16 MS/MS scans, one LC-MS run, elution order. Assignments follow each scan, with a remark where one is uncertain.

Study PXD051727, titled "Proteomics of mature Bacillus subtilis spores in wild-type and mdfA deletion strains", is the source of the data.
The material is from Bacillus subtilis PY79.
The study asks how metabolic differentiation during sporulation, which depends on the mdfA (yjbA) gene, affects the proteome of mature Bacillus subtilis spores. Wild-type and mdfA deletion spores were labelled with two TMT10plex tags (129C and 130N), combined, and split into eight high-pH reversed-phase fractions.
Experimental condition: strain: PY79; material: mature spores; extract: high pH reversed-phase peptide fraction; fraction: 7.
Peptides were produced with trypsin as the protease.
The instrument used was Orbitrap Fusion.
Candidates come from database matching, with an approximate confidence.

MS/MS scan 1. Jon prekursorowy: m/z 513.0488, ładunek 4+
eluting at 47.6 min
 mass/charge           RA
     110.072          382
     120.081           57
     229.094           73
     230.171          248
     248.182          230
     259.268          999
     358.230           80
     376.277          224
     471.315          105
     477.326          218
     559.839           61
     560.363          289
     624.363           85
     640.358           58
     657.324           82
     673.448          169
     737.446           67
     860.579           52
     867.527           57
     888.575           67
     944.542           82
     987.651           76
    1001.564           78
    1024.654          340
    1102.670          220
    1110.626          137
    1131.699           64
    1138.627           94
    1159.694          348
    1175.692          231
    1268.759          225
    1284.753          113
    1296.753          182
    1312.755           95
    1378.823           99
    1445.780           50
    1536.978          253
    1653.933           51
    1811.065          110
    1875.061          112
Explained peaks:
376.277	y1
477.326	y2
640.358	y3
888.575	b4
987.651	b5
1102.670	b6
1159.694	b7
1296.753	b8
860.579	a4
1131.699	a7
1268.759	a8
110.072	immonium H
120.081	immonium F
230.171	tag ion
Suggested sequence: (+229.16)-K(+229.16)GPFVDGHLM(+31.99)TK(+229.16)
Certainty: probable
From protein: Small ribosomal subunit protein uS19 (rpsS, P21476)

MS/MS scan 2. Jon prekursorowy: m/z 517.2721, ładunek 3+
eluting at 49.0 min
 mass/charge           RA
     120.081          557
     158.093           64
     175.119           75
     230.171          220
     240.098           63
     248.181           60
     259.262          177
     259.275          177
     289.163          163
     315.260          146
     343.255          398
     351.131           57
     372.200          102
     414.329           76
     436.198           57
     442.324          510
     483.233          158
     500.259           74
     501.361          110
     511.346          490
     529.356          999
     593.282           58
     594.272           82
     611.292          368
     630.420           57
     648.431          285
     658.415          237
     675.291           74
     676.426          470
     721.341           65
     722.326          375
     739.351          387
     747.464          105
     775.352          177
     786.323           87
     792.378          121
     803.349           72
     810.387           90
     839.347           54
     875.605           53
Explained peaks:
175.119	y1
289.163	y3
436.198	y4
803.349	y7
343.255	b1
442.324	b2
529.356	b3
676.426	b4
747.464	b5
158.093	y1-NH3
372.200	y4-CH4SO
500.259	y5-CH4SO
675.291	y6-NH3
739.351	y7-CH4SO
786.323	y7-NH3
810.387	y8-CH4SO
511.346	b3-H2O
658.415	b4-H2O
315.260	a1
414.329	a2
501.361	a3
648.431	a4
240.098	internal Q(-17.03)Q
120.081	immonium F
230.171	tag ion
Suggested sequence: (+229.16)-LVSFAQ(-17.03)QQM(+15.99)GGR
Certainty: outside chance
Also possible: (+229.16)-LVSFAQQQ(-17.03)M(+15.99)GGR (outside chance); (+229.16)-LVSFAQQ(-17.03)QM(+15.99)GGR (outside chance)
Positional isomers that this scan does not fully resolve.

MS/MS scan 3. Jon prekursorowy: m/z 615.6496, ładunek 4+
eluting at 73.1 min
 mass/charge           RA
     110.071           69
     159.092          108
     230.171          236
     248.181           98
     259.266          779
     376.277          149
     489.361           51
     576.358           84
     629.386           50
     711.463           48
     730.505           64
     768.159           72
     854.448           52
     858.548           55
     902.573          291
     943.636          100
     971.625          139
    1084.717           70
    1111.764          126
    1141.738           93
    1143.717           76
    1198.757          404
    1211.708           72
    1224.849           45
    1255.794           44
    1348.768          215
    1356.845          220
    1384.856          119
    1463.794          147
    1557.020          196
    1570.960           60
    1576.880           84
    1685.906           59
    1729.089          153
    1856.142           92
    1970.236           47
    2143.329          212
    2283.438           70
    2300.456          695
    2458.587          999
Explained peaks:
376.277	y1
489.361	y2
730.505	y4
1557.020	y10
902.573	b4
1143.717	b7
1729.089	b10
1970.236	b12
2458.587	precursor
230.171	tag ion
Suggested sequence: (+229.16)-LK(+229.16)SDGLALK(+229.16)DQLIK(+229.16) as its M+1 isotope
Certainty: favoured

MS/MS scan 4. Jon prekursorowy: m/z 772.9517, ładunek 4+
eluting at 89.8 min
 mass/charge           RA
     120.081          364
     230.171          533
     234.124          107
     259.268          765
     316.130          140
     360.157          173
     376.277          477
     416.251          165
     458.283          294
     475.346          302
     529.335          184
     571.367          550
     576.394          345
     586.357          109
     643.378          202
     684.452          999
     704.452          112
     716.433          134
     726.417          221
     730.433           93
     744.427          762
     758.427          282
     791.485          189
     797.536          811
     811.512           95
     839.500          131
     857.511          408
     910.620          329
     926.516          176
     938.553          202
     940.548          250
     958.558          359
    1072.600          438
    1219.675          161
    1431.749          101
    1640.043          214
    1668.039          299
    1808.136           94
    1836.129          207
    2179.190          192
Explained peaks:
376.277	y1
475.346	y2
576.394	y3
704.452	y4
791.485	y5
938.553	y6
2179.190	y15
458.283	b2
571.367	b3
684.452	b4
797.536	b5
910.620	b6
1668.039	b11
1836.129	b13
1640.043	a11
1808.136	a13
316.130	internal PW(+31.99)
758.427	internal PSESK(+229.16)
120.081	immonium F
230.171	tag ion
Suggested sequence: (+229.16)-VEIIILPSESK(+229.16)PAPW(+31.99)FSQTVK(+229.16)
Certainty: probable
From protein: Uncharacterized protein YtxO (ytxO, P46916)

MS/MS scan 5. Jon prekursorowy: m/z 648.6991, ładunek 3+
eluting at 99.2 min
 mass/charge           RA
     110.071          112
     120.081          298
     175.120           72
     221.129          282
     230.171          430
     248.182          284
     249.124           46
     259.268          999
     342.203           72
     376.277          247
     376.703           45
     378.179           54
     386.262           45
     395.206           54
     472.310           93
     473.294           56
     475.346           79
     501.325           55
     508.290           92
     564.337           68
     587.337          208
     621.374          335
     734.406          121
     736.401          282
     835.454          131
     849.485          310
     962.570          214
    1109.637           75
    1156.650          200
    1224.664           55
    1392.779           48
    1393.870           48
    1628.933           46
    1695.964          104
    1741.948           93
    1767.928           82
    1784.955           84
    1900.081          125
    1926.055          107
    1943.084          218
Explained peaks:
175.120	y1
395.206	y3
508.290	y4
621.374	y5
736.401	y6
849.485	y7
962.570	y8
1109.637	y9
1224.664	y10
1695.964	y12
249.124	b2
835.454	b5
378.179	y3-NH3
221.129	a2
342.203	internal LID
587.337	internal NK(+229.16)D
734.406	internal FNK(+229.16)D
120.081	immonium F
230.171	tag ion
Suggested sequence: TFNK(+229.16)DFLIDLIGYR
Certainty: secure
From protein: 2-oxoglutarate dehydrogenase E1 component (odhA, P23129)

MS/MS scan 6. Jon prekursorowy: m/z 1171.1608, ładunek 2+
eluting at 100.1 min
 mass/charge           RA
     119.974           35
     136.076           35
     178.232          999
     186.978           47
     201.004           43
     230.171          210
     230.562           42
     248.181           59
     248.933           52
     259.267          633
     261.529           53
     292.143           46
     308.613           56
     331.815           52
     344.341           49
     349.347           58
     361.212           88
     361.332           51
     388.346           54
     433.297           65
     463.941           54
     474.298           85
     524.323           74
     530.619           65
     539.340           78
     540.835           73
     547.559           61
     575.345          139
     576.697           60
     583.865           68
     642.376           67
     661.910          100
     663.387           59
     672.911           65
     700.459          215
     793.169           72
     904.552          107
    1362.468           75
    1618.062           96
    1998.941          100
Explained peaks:
433.297	y2
700.459	y5
904.552	y7
361.212	b1
474.298	b2
575.345	b3
136.076	immonium Y
230.171	tag ion
Suggested sequence: (+229.16)-MLTYIGNVTVN(+0.98)GFPGIGK(+229.16) as its M+1 isotope
Certainty: uncertain
Also possible: (+229.16)-MLTYIGNVTVNGFPGIGK(+229.16) as its M+2 isotope (outside chance); (+229.16)-MLTYIGN(+0.98)VTVNGFPGIGK(+229.16) as its M+1 isotope (outside chance)
The 1 Da shift has two readings: isotope or deamidation.

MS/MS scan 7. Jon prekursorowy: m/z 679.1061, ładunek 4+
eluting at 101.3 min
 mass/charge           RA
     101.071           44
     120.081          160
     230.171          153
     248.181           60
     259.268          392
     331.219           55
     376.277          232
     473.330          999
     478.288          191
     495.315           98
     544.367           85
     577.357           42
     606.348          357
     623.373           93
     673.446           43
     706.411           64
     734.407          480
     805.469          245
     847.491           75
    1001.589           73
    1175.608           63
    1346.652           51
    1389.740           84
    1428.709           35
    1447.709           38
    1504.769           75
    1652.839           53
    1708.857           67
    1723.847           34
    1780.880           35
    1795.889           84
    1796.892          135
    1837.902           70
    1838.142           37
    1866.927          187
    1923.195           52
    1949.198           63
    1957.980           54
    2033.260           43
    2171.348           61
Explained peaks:
376.277	y1
473.330	y2
544.367	y3
1504.769	y12
1708.857	y14
1795.889	y15
1866.927	y16
331.219	b1
478.288	b2
606.348	b3
734.407	b4
847.491	b5
1346.652	b10
1447.709	b11
1723.847	b13
1780.880	b14
1837.902	b15
706.411	a4
101.071	immonium Q
120.081	immonium F
230.171	tag ion
1796.892	y15 13C
Suggested sequence: (+229.16)-TFQQLASGFDTIYGGFGQAPK(+229.16), carrying a sodium ion in place of a proton (+21.982 Da) at an undetermined site
Certainty: probable
From protein: Uncharacterized protein YyaL (yyaL, P37512)

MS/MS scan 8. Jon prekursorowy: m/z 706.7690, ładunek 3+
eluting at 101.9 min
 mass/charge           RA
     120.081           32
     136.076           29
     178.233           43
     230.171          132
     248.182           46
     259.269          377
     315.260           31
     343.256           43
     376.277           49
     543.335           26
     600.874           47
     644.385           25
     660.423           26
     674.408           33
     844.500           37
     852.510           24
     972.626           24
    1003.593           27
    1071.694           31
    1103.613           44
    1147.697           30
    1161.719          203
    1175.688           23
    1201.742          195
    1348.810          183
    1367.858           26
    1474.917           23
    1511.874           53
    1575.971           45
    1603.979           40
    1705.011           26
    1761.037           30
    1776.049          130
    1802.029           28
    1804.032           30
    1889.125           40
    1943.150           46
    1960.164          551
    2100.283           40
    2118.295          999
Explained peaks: no ion series assigned
Suggested sequence: unidentified

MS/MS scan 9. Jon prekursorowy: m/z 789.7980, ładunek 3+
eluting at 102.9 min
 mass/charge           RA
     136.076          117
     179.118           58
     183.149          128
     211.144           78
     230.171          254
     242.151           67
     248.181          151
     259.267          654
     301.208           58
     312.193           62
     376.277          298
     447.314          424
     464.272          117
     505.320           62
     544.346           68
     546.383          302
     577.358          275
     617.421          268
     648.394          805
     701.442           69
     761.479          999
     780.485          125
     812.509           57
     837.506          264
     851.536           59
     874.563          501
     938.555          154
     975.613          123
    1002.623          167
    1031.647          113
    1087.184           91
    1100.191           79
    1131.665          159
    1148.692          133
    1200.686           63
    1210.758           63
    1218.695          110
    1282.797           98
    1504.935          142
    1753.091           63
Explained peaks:
376.277	y1
447.314	y2
546.383	y3
617.421	y4
780.485	y5
837.506	y6
938.555	y7
1148.692	y9
301.208	b1
464.272	b2
577.358	b3
648.394	b4
761.479	b5
874.563	b6
1002.623	b7
1131.665	b8
1218.695	b9
1200.686	b9-H2O
183.149	internal PL-CO
211.144	internal PL
242.151	internal LQ
312.193	internal PLT
136.076	immonium Y
230.171	tag ion
Suggested sequence: (+229.16)-AYLALLQESPLTGYAVAK(+229.16) as its M+1 isotope
Certainty: secure
From protein: Uncharacterized protein YrhO (yrhO, O05405)

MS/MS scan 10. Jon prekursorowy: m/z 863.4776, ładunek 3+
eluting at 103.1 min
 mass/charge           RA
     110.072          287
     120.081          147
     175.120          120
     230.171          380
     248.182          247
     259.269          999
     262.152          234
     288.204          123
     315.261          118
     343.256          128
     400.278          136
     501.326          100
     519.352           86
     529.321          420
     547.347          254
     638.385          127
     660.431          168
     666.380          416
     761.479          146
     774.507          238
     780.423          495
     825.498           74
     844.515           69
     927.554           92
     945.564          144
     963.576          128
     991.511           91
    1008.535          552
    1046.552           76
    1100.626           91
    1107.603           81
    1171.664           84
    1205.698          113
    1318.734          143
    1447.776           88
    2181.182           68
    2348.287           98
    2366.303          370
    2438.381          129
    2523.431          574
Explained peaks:
175.120	y1
288.204	y2
774.507	y4
343.256	b1
400.278	b2
547.347	b3
660.431	b4
761.479	b5
963.576	b7
1205.698	b9
1100.626	y7-CH4SO
1171.664	y8-CH4SO
1318.734	y9-CH4SO
1447.776	y10-CH4SO
2181.182	y17-CH4SO
844.515	b6-H2O
945.564	b7-H2O
315.261	a1
519.352	a3
120.081	immonium F
230.171	tag ion
Suggested sequence: (+229.16)-LGFITTTLEFAM(+15.99)QDK(+229.16)ELR as its M+1 isotope
Certainty: secure

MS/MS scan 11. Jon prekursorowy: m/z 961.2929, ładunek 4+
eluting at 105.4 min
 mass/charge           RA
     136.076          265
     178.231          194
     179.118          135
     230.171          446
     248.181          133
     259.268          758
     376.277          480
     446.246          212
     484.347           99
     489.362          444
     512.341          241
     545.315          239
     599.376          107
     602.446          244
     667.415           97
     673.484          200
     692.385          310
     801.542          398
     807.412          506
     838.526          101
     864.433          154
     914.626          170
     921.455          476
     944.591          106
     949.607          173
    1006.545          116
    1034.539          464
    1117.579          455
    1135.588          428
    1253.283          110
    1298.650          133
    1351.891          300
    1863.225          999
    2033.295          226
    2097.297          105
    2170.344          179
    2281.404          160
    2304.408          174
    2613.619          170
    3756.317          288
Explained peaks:
376.277	y1
489.362	y2
602.446	y3
673.484	y4
801.542	y6
914.626	y7
1351.891	y12
1863.225	y15
2097.297	y17
446.246	b2
545.315	b3
692.385	b4
807.412	b5
864.433	b6
921.455	b7
1034.539	b8
1135.588	b9
1298.650	b10
2033.295	y17-CH4SO
1117.579	b9-H2O
1006.545	a8
512.341	internal PGK(+229.16)
136.076	immonium Y
230.171	tag ion
Suggested sequence: (+229.16)-TDVFN(+0.98)GGITYSGSTISM(+15.99)PGK(+229.16)PGLGIIGAALLK(+229.16) as its M+2 isotope
Certainty: probable
From protein: L-Ala-D/L-Glu epimerase (ykfB, O34508)

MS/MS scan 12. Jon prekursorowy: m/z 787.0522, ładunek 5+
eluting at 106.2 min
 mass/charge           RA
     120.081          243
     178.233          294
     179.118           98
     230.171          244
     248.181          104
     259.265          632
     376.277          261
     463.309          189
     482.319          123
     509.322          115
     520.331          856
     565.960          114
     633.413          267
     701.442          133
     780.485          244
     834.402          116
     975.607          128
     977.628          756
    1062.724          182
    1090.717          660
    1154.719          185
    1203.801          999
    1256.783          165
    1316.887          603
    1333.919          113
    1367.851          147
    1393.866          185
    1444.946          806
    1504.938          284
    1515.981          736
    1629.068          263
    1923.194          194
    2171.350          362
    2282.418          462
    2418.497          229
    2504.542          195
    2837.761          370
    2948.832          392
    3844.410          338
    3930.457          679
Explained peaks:
376.277	y1
463.309	y2
520.331	y3
633.413	y4
780.485	y5
977.628	b5
1090.717	b6
1203.801	b7
1316.887	b8
1444.946	b9
482.319	b9 3+
1515.981	b10
1629.068	b11
1062.724	a6
120.081	immonium F
230.171	tag ion
Suggested sequence: (+229.16)-VK(+229.16)GPHILLQALPDIIEEHPDVMM(+15.99)VFIGSK(+229.16) as its M+1 isotope
Certainty: uncertain
Also possible: (+229.16)-VK(+229.16)GPHILLQALPDIIEEHPDVM(+15.99)MVFIGSK(+229.16) as its M+1 isotope (outside chance)
Positional isomers that this scan does not fully resolve.
From protein: Spore coat protein SA (cotSA, P46915)

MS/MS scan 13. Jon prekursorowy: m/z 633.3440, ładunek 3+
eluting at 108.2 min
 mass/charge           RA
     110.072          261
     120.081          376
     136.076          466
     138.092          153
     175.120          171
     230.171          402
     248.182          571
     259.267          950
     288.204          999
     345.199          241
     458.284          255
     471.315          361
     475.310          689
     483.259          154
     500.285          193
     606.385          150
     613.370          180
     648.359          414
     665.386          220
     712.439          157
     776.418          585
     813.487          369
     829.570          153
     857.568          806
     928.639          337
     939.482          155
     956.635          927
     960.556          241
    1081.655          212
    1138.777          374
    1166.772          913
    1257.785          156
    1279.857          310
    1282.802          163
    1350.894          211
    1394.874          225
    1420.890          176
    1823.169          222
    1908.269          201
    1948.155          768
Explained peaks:
175.120	y1
288.204	y2
500.285	y4
613.370	y5
712.439	y6
813.487	y7
960.556	y8
776.418	y12 2+
345.199	b1
458.284	b2
483.259	y4-NH3
120.081	immonium F
136.076	immonium Y
230.171	tag ion
Suggested sequence: (+229.16)-DIWQ(+0.98)YFTVLPDIR as its M+2 isotope
Certainty: favoured
Also possible: (+229.16)-DIWQYFTVLPDIR as its M+3 isotope (outside chance)
The 1 Da shift has two readings: isotope or deamidation.
From protein: GMP synthase [glutamine-hydrolyzing] (guaA, P29727)

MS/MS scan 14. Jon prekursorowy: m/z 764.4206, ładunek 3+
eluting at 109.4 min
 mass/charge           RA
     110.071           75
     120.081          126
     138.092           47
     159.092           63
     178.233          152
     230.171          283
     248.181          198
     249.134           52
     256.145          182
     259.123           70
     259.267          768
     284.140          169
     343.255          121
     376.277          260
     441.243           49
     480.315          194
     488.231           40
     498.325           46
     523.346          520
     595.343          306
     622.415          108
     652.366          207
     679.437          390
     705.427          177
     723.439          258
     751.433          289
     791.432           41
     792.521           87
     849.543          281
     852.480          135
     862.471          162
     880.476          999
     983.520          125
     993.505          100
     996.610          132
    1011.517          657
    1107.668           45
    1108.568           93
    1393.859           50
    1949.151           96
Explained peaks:
376.277	y1
523.346	y2
622.415	y3
679.437	y4
792.521	y5
849.543	y6
996.610	y7
343.255	b1
480.315	b2
595.343	b3
652.366	b4
751.433	b5
880.476	b6
1011.517	b7
1108.568	b8
862.471	b6-H2O
993.505	b7-H2O
723.439	a5
852.480	a6
983.520	a7
256.145	internal PW-CO
284.140	internal PW
488.231	internal PWFG
110.071	immonium H
120.081	immonium F
159.092	immonium W
230.171	tag ion
Suggested sequence: (+229.16)-LHN(+0.98)GVEMPWFGLGVFK(+229.16) as its M+1 isotope
Certainty: probable
From protein: Glyoxal reductase (yvgN, O32210)

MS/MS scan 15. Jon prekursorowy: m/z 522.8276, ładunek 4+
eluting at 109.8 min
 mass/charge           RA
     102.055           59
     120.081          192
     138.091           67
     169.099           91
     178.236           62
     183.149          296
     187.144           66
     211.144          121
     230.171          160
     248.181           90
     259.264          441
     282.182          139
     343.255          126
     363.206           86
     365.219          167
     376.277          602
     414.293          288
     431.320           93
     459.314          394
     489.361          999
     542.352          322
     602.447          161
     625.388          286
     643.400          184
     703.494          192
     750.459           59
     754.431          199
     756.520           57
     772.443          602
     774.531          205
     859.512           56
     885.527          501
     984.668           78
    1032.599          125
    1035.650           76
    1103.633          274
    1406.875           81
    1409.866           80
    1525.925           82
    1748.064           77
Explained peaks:
376.277	y1
489.361	y2
602.447	y3
703.494	y4
774.531	y5
984.668	y7
343.255	b1
414.293	b2
542.352	b3
643.400	b4
772.443	b5
885.527	b6
1032.599	b7
1103.633	b8
756.520	y5-H2O
625.388	b4-H2O
754.431	b5-H2O
169.099	internal AP
183.149	internal PI-CO
211.144	internal PI
282.182	internal API
102.055	immonium E
120.081	immonium F
230.171	tag ion
Suggested sequence: (+229.16)-IAQTELFAPIATIIK(+229.16) as its M+1 isotope
Certainty: secure
From protein: Putative aldehyde dehydrogenase AldY (aldY, P94358)

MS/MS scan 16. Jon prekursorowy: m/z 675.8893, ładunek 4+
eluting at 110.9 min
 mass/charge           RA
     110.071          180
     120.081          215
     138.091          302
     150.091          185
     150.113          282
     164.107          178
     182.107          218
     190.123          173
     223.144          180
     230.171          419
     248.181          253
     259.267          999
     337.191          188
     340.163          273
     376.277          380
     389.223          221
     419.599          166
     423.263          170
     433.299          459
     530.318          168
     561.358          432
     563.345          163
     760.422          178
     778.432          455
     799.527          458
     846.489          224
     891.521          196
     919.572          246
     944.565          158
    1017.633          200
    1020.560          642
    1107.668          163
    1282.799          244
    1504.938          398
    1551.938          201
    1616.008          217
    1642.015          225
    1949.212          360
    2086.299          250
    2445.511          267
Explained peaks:
376.277	y1
433.299	y2
561.358	y4
846.489	y7
530.318	b3
778.432	b5
891.521	b6
1020.560	b7
760.422	b5-H2O
340.163	internal PNQ
120.081	immonium F
230.171	tag ion
Suggested sequence: (+229.16)-NVSFTLEPNQIVGLIGLN(+0.98)GAGK(+229.16)
Certainty: probable
From protein: ABC-type transporter ATP-binding protein EcsA (ecsA, P55339)